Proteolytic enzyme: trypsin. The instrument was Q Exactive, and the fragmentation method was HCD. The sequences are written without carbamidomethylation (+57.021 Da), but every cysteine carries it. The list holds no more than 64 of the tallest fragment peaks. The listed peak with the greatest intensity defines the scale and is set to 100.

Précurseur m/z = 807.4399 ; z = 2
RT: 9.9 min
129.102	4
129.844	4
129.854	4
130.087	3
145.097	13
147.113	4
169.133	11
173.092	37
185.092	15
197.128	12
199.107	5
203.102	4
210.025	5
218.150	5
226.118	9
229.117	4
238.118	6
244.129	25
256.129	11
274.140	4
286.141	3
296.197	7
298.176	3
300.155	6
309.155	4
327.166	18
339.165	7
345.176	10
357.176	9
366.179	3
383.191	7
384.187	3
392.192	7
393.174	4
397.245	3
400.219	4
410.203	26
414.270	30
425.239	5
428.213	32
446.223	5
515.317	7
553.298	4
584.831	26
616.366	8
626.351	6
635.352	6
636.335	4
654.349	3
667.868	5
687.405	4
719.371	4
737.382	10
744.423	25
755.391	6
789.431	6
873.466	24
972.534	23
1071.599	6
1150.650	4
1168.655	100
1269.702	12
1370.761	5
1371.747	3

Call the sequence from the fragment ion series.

From precursor m/z 807.4399 and charge 2+, the neutral mass comes to 1612.865 Da.

y series, read from the C-terminus, beginning at water plus a proton (19.018):
y1 147.113: +128.095 = K
y2 218.150: +71.037 = A
y4 414.270: +196.120 = tentatively P + V, order unknown
y5 515.317: +101.047 = T
y6 616.366: +101.049 = T
y7 687.405: +71.039 = A
y8 744.423: +57.018 = G
y9 873.466: +129.043 = E
y10 972.534: +99.068 = V
y11 1071.599: +99.065 = V
y12 1168.655: +97.056 = P
y13 1269.702: +101.047 = T
y14 1370.761: +101.059 = T
Spacing between the final y ion and MH+: 243.11 = tentatively D + K, or G + W, order unknown

b ladder as read from the N-terminus, with a proton (1.007) as the base:
b2 173.092: +172.085 = tentatively A + T, order unknown
b3 244.129: +71.037 = A
b4 345.176: +101.047 = T
b5 446.223: +101.047 = T

Reading, N- to C-terminus: <gap 172.085>ATTPVVEGATT<gap 196.120>AK (unresolved stretches are given as masses).

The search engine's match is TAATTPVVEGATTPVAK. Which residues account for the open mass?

172.085 Da is TA, whose residues add up to 172.085.
196.120 Da is PV, whose residues add up to 196.121.
Peptide mass: 1612.867 Da (calculated).

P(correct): 0.99
Ion assignments: y12 1168.655, b2 173.092, b5-18 428.213, y4 414.270, y12^2 584.831, b3 244.129, y8 744.423, y9 873.466, y10 972.534, b4-18 327.166, int TT-18 185.092, a2 145.097, y13 1269.702, int PV 197.128, int ATT-18 256.129, int PV-28 169.133, b4 345.176, int VEGA 357.176, b3-18 226.118, y6 616.366, y5 515.317, int PVV 296.197, y11 1071.599, int TTP 300.155, y13-18^2 626.351, y13^2 635.352, b5 446.223, y14 1370.761, y2 218.150, int TP 199.107, int PVVE 425.239, int TT 203.102, y12-18 1150.650, int PVVEGA 553.298, y7 687.405, y1-18 129.102, y1 147.113, int ATT 274.140, int VE 229.117, int TPV 298.176, y4-17 397.245, int VEG 286.141, y1-17 130.087